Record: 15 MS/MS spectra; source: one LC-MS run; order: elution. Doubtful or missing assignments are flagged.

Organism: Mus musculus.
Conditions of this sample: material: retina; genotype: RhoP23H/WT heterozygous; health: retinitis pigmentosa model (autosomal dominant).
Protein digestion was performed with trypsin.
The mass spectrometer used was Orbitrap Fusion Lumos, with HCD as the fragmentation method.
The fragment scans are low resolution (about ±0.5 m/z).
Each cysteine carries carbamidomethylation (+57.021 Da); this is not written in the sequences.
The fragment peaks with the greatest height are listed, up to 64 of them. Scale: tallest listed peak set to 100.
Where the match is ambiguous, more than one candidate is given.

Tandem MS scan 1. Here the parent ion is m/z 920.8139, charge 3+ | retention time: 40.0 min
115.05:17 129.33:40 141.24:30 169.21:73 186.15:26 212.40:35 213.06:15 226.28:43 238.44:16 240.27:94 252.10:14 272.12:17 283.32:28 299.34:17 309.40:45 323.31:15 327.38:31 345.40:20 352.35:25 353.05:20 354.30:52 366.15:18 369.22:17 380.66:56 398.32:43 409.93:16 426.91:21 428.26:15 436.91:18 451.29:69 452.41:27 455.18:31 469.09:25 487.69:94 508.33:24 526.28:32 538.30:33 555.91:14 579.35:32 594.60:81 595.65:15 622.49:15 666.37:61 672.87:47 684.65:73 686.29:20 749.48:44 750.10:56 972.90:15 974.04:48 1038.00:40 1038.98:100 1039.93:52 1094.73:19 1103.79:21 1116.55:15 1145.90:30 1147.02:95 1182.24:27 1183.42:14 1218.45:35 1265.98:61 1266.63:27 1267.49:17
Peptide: GTAPAASQPAGKPQPGPTTAPGPQ[Deamidated]PAGPPR (confidence 70%) or GTAPAASQPAGKPQPGPTTAPGPQPAGPPR selected as M+1 (confidence 5%)
Deamidation and a 13C precursor both add about 1 Da.
Fragment assignments (first sequence):
- 594.60: y6
- 750.10: y16 2+
- 1182.24: y25 2+
- 1266.63: y27 2+
- 327.38: b4
- 398.32: b5
- 684.65: b8
- 212.40: b3-H2O
- 309.40: b4-H2O
- 299.34: a4
- 1147.02: y24 2+ or y12
- 595.65: y6 isotope

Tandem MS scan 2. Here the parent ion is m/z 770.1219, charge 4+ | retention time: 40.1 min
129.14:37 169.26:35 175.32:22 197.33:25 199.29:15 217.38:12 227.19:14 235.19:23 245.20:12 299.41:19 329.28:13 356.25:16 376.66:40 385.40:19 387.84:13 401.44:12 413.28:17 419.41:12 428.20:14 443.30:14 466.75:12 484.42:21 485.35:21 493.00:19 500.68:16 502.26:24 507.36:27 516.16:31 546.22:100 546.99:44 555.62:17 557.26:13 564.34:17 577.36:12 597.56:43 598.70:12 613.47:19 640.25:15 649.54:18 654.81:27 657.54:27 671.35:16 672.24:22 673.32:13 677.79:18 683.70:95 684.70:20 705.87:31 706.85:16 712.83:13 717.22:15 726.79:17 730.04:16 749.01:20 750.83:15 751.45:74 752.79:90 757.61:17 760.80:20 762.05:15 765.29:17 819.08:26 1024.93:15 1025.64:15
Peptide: AKEVENEQTPVSEPEEEKGSQ[Deamidated]PGPPVER (confidence 70%) or AKEVEN[Deamidated]EQTPVSEPEEEKGSQPGPPVER (confidence 5%)
Too few site-determining ions to place the modification firmly.
Fragment assignments (first sequence):
- 175.32: y1
- 597.56: y5
- 299.41: y5 2+
- 751.45: y7
- 376.66: y7 2+
- 484.42: y9 2+
- 705.87: y13 2+
- 819.08: y15 2+
- 329.28: b3
- 671.35: b6
- 613.47: b11 2+
- 385.40: y3-H2O
- 598.70: y5 isotope

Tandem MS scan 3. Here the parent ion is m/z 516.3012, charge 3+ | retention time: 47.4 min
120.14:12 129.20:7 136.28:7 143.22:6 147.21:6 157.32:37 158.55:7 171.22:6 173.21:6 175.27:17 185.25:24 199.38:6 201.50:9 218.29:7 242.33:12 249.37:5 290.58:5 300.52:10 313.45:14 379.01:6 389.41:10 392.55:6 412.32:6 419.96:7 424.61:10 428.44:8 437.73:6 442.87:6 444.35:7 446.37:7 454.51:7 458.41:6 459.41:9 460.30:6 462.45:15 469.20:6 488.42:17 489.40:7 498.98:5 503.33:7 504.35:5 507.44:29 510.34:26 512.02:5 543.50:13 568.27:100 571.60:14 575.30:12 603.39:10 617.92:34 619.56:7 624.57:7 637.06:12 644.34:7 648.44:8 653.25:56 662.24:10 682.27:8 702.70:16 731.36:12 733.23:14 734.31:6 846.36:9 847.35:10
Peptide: AAVAVPN[Deamidated]RPPDAVLR (confidence 80%) or AAVAVPNRPPDAVLR selected as M+1 (confidence 10%)
Deamidation and a 13C precursor both add about 1 Da.
Species: Mus musculus
Fragment assignments (first sequence):
- 175.27: y1
- 458.41: y4
- 462.45: y8 2+
- 568.27: y10 2+
- 617.92: y11 2+
- 653.25: y12 2+
- 143.22: b2
- 242.33: b3
- 412.32: b5
- 624.57: b7
- 157.32: y1-H2O or b4 2+

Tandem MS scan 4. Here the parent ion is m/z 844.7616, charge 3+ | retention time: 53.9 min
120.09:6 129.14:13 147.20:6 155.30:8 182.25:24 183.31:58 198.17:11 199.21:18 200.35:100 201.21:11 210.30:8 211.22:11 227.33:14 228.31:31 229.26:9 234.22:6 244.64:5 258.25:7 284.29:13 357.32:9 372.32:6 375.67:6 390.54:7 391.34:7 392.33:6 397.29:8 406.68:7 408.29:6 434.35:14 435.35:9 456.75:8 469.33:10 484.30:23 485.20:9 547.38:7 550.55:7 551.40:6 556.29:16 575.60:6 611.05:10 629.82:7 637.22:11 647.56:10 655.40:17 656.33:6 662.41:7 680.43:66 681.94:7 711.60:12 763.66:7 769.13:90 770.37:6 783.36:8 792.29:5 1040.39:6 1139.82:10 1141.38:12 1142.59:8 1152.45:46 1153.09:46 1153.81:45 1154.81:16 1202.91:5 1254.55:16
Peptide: QVPEGGSQVQEVLEDQKPVSYSK selected as M+1 (confidence 85%)
Monoisotopic mass: 2530.2551 Da | Intensity explained: 50% | Bond coverage: 10 of 22 | Species: Mus musculus
Fragment assignments:
- 147.20: y1
- 234.22: y2
- 397.29: y3
- 199.21: y3 2+
- 484.30: y4
- 680.43: y6
- 647.56: y11 2+
- 1152.45: y21 2+
- 769.13: y21 3+
- 228.31: b2
- 655.40: b7
- 783.36: b8
- 1139.82: b11
- 129.14: y1-H2O
- 662.41: y6-H2O
- 210.30: b2-H2O
- 211.22: b2-NH3
- 637.22: b7-H2O
- 611.05: b12-H2O 2+
- 200.35: a2
- 485.20: y4 isotope
- 656.33: b7 isotope

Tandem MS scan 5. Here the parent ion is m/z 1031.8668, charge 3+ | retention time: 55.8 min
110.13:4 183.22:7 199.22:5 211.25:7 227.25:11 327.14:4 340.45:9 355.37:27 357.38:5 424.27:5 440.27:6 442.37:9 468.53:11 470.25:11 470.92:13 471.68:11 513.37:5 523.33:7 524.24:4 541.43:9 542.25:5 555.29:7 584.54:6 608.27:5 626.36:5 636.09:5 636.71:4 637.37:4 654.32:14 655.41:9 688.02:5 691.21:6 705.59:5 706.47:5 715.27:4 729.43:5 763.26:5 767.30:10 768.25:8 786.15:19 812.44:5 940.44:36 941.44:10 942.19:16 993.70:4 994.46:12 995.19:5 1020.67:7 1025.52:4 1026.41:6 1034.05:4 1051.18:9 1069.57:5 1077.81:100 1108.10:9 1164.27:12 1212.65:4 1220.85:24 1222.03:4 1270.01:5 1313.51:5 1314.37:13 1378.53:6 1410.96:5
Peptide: no reliable match

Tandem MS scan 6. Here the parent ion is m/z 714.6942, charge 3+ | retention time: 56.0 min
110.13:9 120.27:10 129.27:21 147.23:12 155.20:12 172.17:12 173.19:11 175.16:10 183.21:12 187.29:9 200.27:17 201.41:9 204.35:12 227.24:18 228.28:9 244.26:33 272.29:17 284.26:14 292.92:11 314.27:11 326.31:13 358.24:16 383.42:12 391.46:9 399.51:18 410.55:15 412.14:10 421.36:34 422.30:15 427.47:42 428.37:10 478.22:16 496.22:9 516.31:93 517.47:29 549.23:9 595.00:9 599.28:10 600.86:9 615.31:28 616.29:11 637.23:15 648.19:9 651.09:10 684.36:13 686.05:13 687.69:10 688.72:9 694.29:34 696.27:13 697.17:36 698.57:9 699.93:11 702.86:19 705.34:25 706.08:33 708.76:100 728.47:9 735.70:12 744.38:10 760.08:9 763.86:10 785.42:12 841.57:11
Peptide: KANIPIM[Oxidation]DTGENPEVPFPR selected as M+1 (confidence 75%) or KANIPIM[Oxidation]DTGEN[Deamidated]PEVPFPR (confidence 5%)
Deamidation and a 13C precursor both add about 1 Da.
Fragment assignments (first sequence):
- 175.16: y1
- 272.29: y2
- 516.31: y4
- 615.31: y5
- 744.38: y6
- 841.57: y7
- 421.36: y7 2+
- 200.27: b2
- 314.27: b3
- 427.47: b4
- 651.09: b12 2+
- 763.86: b14 2+
- 183.21: b2-NH3
- 172.17: a2
- 708.76: precursor-H2O 3+
- 120.27: imm F
- 428.37: b4 isotope
- 517.47: y4 isotope
- 616.29: y5 isotope

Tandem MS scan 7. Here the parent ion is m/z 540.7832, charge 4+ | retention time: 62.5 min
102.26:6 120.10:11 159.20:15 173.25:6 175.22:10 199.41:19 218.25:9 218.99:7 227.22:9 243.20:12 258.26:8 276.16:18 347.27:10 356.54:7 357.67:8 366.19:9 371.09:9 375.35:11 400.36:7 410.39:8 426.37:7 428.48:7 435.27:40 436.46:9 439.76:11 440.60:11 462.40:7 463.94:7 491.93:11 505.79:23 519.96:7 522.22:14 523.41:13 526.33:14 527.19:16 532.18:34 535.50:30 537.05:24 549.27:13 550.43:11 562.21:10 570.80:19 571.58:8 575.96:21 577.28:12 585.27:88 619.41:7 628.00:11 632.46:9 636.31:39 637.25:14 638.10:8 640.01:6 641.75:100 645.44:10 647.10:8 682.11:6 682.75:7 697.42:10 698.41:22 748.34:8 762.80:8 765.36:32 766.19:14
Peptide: no confident match

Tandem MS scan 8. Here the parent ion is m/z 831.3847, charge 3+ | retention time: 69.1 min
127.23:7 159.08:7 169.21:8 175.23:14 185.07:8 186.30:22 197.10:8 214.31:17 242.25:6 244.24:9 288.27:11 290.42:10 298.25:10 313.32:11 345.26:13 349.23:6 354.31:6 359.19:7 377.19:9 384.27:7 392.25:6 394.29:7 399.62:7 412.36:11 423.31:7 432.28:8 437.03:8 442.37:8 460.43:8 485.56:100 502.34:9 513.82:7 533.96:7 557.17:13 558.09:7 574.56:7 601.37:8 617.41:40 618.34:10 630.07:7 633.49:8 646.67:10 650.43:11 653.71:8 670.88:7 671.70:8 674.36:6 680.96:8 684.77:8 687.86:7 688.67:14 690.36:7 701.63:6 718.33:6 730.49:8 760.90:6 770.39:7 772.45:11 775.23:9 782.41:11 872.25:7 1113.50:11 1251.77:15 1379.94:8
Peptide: NVMSAFGLTDDQVSGPPSAPTEDR selected as M+1 (confidence 85%)
Monoisotopic mass: 2490.1333 Da | Intensity explained: 48% | Bond coverage: 14 of 23 | Species: Mus musculus
Fragment assignments:
- 175.23: y1
- 290.42: y2
- 617.41: y5
- 688.67: y6
- 775.23: y7
- 437.03: y8 2+
- 485.56: y9 2+
- 513.82: y10 2+
- 1113.50: y11
- 670.88: y13 2+
- 214.31: b2
- 345.26: b3
- 432.28: b4
- 650.43: b6
- 502.34: y4-H2O
- 197.10: b2-NH3
- 633.49: b6-NH3
- 680.96: b13-H2O 2+
- 186.30: a2
- 618.34: y5 isotope

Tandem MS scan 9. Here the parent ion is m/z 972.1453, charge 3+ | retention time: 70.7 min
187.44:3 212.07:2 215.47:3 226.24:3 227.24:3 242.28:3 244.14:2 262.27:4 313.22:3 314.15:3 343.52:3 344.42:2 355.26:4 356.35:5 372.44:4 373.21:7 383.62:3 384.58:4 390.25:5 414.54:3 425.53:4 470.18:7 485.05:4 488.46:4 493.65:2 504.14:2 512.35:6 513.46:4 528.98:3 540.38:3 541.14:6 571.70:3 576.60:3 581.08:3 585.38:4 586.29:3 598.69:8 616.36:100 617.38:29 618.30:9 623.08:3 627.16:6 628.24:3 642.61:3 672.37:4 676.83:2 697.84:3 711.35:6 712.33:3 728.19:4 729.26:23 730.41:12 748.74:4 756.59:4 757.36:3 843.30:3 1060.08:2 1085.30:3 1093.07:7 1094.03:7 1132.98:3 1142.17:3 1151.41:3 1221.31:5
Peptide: SPQAQDTLGSLAGGQTGCTIQLLPEQDK selected as M+1 (confidence 35%) or SPQAQDTLGSLAGGQ[Deamidated]TGCTIQLLPEQDK (confidence 25%) or SPQAQDTLGSLAGGQTGCTIQ[Deamidated]LLPEQDK (confidence 15%) or SPQAQDTLGSLAGGQTGCTIQLLPEQ[Deamidated]DK (confidence 5%)
Fragment assignments (first sequence):
- 262.27: y2
- 390.25: y3
- 616.36: y5
- 729.26: y6
- 313.22: b3
- 512.35: b5
- 244.14: y2-H2O
- 617.38: y5 isotope
- 730.41: y6 isotope

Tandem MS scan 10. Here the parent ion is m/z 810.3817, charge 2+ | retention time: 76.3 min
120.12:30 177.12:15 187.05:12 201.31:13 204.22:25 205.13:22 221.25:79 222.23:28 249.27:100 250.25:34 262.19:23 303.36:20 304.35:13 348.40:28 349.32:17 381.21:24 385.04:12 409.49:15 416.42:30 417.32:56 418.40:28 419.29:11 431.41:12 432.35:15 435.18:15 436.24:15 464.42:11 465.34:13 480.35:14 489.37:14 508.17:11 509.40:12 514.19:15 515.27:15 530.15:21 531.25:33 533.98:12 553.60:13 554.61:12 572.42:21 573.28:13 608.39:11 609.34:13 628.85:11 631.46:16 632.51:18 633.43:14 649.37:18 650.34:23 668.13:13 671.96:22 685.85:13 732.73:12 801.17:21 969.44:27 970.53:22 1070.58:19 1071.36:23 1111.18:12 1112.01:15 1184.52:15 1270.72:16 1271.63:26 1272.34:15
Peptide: GFGFVTFMDQAGVDK selected as M+1 (confidence 45%)
Fragment assignments:
- 489.37: y5
- 432.35: y8 2+
- 508.17: b5
- 609.34: b6
- 187.05: b2-H2O
- 1184.52: b11-NH3
- 177.12: a2
- 381.21: a4
- 480.35: a5
- 262.19: y2 or b3
- 801.17: precursor-H2O 2+
- 120.12: imm F

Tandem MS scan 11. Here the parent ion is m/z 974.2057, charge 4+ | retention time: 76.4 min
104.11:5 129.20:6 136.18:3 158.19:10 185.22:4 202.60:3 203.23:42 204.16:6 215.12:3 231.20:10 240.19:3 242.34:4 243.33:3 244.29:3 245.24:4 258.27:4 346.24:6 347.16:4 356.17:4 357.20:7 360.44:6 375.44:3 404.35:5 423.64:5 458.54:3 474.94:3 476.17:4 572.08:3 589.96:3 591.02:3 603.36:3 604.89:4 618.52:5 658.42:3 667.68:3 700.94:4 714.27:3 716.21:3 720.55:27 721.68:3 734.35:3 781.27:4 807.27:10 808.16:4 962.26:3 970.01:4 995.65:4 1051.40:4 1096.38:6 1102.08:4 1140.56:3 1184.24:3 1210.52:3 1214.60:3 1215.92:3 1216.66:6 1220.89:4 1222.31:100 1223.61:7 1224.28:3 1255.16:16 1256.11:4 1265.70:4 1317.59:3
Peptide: MVDEDQDEEEEKDSILGQLQNLQNMDLDTIKEK selected as M+1 (confidence 75%) or MVDEDQDEEEEKDSILGQLQ[Deamidated]NLQNMDLDTIKEK (confidence 5%)
Deamidation and a 13C precursor both add about 1 Da.
Fragment assignments (first sequence):
- 404.35: y3
- 618.52: y5
- 231.20: b2
- 346.24: b3
- 1223.61: b21 2+
- 129.20: y1-H2O
- 258.27: y2-H2O
- 203.23: a2

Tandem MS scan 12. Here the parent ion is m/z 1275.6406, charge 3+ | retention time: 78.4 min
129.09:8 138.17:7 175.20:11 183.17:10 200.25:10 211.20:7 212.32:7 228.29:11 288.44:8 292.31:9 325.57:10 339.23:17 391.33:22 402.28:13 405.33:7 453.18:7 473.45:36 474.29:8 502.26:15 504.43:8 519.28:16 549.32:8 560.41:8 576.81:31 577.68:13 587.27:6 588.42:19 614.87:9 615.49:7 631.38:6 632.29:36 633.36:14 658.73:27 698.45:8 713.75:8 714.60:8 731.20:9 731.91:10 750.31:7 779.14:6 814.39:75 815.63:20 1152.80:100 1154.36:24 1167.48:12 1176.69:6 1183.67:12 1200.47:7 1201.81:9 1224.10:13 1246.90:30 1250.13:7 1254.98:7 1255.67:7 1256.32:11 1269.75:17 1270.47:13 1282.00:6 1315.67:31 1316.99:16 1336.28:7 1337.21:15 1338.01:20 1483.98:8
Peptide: QVYQIVKPLNPN[Deamidated]FCFLQCTSAYPLQPEDANLR (confidence 35%) or QVYQIVKPLNPNFCFLQCTSAYPLQPEDANLR selected as M+1 (confidence 35%) or QVYQIVKPLN[Deamidated]PNFCFLQCTSAYPLQPEDANLR (confidence 15%) or QVYQIVKPLNPNFCFLQ[Deamidated]CTSAYPLQPEDANLR (confidence 10%)
Species: Mus musculus
Fragment assignments (first sequence):
- 175.20: y1
- 288.44: y2
- 402.28: y3
- 473.45: y4
- 588.42: y5
- 814.39: y7
- 1152.80: y10
- 576.81: y10 2+
- 1315.67: y11
- 658.73: y11 2+
- 1483.98: y25 2+
- 228.29: b2
- 391.33: b3
- 519.28: b4
- 632.29: b5
- 731.20: b6
- 1183.67: b10
- 698.45: b12 2+
- 1176.69: b19 2+
- 1255.67: b21 2+
- 1337.21: b22 2+
- 211.20: b2-NH3
- 502.26: b4-NH3
- 615.49: b5-NH3
- 1246.90: b21-H2O 2+
- 200.25: a2
- 1269.75: precursor-H2O 3+
- 474.29: y4 isotope
- 633.36: b5 isotope

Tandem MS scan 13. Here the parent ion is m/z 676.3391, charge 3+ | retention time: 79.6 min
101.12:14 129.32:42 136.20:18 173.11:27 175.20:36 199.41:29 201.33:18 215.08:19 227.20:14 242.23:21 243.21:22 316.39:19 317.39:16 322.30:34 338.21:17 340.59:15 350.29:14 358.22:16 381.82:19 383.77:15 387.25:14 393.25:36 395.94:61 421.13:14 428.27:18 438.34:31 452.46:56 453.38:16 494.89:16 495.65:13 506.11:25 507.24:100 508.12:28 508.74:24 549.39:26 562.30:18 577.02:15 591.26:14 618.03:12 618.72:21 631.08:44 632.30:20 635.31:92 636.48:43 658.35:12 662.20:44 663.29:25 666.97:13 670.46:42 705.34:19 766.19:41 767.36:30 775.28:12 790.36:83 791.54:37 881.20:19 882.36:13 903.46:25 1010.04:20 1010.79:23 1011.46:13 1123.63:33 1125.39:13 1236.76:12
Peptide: IKADYAQLLEDMQNAFR selected as M+1 (confidence 85%)
Monoisotopic mass: 2024.9990 Da | Intensity explained: 61% | Bond coverage: 14 of 16 | Species: Mus musculus
Fragment assignments:
- 175.20: y1
- 322.30: y2
- 393.25: y3
- 507.24: y4
- 635.31: y5
- 766.19: y6
- 383.77: y6 2+
- 881.20: y7
- 506.11: y8 2+
- 1123.63: y9
- 562.30: y9 2+
- 1236.76: y10
- 618.72: y10 2+
- 242.23: b2
- 428.27: b4
- 591.26: b5
- 662.20: b6
- 790.36: b7
- 395.94: b7 2+
- 903.46: b8
- 452.46: b8 2+
- 508.74: b9 2+
- 631.08: b11 2+
- 136.20: imm Y
- 508.12: y4 isotope
- 636.48: y5 isotope
- 663.29: b6 isotope
- 791.54: b7 isotope
- 882.36: y7 isotope

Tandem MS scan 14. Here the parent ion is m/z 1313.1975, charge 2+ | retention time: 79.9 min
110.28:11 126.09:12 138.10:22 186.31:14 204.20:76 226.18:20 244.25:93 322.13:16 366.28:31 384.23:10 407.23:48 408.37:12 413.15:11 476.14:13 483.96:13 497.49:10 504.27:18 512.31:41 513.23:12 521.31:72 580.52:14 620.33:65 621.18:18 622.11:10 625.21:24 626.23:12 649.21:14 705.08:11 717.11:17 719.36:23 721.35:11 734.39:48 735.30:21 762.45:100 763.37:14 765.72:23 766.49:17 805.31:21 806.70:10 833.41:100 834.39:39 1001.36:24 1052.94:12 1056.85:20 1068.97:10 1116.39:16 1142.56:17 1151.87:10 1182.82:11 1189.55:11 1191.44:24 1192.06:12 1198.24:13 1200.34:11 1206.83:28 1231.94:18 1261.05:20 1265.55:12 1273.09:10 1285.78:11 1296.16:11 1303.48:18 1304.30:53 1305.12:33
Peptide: LVEGILHAPDAGWGNLVYVVNYPK selected as M+1 (confidence 65%) or LVEGILHAPDAGWGN[Deamidated]LVYVVNYPK (confidence 15%)
Deamidation and a 13C precursor both add about 1 Da.
Fragment assignments (first sequence):
- 244.25: y2
- 407.23: y3
- 521.31: y4
- 620.33: y5
- 719.36: y6
- 1265.55: y11
- 1206.83: y22 2+
- 512.31: b5
- 762.45: b7
- 833.41: b8
- 226.18: y2-H2O
- 504.27: y4-NH3
- 734.39: a7
- 408.37: y3 isotope
- 513.23: b5 isotope
- 621.18: y5 isotope
- 763.37: b7 isotope
- 834.39: b8 isotope

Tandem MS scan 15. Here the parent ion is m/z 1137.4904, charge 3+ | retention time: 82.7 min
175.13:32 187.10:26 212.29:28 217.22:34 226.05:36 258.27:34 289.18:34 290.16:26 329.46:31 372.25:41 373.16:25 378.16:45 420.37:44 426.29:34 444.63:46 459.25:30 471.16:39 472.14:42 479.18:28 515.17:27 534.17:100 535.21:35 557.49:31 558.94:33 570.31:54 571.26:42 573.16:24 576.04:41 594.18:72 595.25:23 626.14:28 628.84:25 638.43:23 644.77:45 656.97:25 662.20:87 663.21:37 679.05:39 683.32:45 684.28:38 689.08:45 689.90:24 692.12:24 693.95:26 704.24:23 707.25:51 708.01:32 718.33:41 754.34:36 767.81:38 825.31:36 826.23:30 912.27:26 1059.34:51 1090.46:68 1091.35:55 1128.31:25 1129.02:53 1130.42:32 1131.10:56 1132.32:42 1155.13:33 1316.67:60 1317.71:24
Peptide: SEFDDIDMSNPNCVVIADAGEAFSYQNMNR selected as M+1 (confidence 85%)
Monoisotopic mass: 3408.4333 Da | Intensity explained: 37% | Bond coverage: 16 of 29 | Species: Mus musculus
Fragment assignments:
- 175.13: y1
- 289.18: y2
- 420.37: y3
- 534.17: y4
- 662.20: y5
- 825.31: y6
- 912.27: y7
- 1059.34: y8
- 1130.42: y9
- 1316.67: y11
- 1128.31: y20 2+
- 217.22: b2
- 479.18: b4
- 594.18: b5
- 707.25: b6
- 626.14: b11 2+
- 1131.10: precursor-H2O 3+
- 535.21: y4 isotope
- 595.25: b5 isotope
- 663.21: y5 isotope
- 1317.71: y11 isotope